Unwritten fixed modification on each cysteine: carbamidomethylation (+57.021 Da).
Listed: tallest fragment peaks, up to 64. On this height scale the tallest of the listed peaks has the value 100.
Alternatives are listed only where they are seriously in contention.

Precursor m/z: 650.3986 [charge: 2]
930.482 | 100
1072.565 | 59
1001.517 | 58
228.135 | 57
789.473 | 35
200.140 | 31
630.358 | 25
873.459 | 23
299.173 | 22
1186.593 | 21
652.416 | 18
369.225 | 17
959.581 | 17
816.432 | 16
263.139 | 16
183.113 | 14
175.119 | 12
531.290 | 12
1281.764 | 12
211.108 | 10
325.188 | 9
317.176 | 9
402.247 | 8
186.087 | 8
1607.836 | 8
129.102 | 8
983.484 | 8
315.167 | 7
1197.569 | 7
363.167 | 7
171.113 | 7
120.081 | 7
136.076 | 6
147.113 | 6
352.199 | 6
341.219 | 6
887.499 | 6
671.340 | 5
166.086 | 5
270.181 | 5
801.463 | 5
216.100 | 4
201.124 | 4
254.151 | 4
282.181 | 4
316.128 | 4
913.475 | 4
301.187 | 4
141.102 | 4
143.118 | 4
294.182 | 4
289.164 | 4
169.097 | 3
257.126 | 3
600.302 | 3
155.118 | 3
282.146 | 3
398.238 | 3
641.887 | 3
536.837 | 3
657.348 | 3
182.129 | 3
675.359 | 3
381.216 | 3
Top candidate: QVLGIHGLIPPR 0.99
Modified residues: none | Chemical formula: C60H102N18O14 | Cleavages seen: 7 of 11 | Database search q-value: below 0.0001 | Precursor neutral mass: 1298.783 Da
Assigned peaks: 175.119 y_1; 200.140 a_2; 211.108 b_2-NH3; 228.135 b_2; 270.181 int VLG; 341.219 b_3; 352.199 y_3-NH3; 369.225 y_3; 381.216 b_4-NH3; 398.238 b_4; 536.837 y_10++; 641.887 prec-NH3++; 652.416 y_6; 789.473 y_7; 801.463 b_8-NH3; 959.581 y_9
Further peaks fit a co-eluting peptide: INAAGGWVELNR, charge 2, m/z 650.34; its peaks: 289.164 y_2; 299.173 b_3; 402.247 y_3; 531.290 y_4; 630.358 y_5; 816.432 y_6; 873.459 y_7; 930.482 y_8; 1001.517 y_9; 1186.593 y_11

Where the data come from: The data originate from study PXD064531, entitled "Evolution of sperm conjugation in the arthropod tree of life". The sample: organism: Cuerna striata; material: spermatostyles (pooled from several males); extract: SDS-PAGE gel slice, in-gel tryptic digest; fraction: gel slice 3. The digesting enzyme was trypsin. These spectra were measured on Orbitrap Fusion Lumos.